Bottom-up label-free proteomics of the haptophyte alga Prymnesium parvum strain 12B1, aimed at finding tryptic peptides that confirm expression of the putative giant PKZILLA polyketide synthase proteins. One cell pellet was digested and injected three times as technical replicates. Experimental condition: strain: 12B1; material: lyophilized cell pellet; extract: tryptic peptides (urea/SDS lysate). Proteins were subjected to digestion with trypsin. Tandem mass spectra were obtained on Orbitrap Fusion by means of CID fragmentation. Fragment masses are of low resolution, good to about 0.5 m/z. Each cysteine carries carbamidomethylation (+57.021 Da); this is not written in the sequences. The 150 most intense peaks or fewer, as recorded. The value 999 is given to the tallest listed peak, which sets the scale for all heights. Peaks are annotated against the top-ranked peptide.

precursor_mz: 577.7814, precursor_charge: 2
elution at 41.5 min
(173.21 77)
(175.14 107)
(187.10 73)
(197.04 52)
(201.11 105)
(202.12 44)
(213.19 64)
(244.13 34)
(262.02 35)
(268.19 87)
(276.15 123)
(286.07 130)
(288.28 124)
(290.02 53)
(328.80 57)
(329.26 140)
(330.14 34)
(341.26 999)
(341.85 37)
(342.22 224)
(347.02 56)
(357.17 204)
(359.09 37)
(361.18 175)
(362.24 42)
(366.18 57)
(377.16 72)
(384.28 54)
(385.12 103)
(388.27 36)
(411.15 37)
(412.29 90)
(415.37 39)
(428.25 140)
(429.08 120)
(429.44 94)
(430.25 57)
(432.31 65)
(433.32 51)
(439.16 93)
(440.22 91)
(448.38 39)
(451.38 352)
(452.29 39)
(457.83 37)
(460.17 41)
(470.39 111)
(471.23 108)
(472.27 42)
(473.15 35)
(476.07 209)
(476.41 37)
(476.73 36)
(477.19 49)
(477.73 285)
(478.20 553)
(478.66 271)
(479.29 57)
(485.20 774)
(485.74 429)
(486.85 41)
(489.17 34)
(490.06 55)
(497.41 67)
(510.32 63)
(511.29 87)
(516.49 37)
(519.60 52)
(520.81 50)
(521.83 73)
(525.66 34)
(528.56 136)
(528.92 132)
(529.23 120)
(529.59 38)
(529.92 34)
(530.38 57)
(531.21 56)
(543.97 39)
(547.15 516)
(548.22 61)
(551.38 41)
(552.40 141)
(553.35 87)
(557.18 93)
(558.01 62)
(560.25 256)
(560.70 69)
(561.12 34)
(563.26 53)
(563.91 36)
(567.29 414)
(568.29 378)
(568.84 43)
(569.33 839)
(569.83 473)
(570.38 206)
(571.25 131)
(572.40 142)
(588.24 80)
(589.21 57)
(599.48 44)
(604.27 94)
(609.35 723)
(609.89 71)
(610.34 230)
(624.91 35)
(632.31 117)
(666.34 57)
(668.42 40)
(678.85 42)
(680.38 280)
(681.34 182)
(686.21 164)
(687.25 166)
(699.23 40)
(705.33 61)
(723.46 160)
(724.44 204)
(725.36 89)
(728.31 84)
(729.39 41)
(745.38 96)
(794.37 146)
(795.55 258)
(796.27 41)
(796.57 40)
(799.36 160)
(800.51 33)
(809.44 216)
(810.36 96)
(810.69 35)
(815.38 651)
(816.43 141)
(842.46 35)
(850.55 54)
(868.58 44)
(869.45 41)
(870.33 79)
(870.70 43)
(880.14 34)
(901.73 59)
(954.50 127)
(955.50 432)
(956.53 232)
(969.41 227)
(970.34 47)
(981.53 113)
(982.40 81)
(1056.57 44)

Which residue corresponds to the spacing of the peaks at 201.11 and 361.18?
The distance between the peaks is 160.07, which fits the residue mass of cysteine (C) with carbamidomethylation, 160.03.

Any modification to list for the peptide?
No, none.

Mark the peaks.
y(1): 175.14
y(2): 276.15
y(3): 439.16
y(4): 510.32
y(5): 567.29
y(6): 666.34
y(7): 723.46
y(8): 794.37
y(9): 954.50
y(9)(2+): 478.20
b(2): 201.11
b(3): 361.18
b(4): 432.31
b(5): 489.17
b(6): 588.24
y(7)-H2O: 705.33
a(2): 173.21

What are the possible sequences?
TVCAGVGAYTR, secure, 99%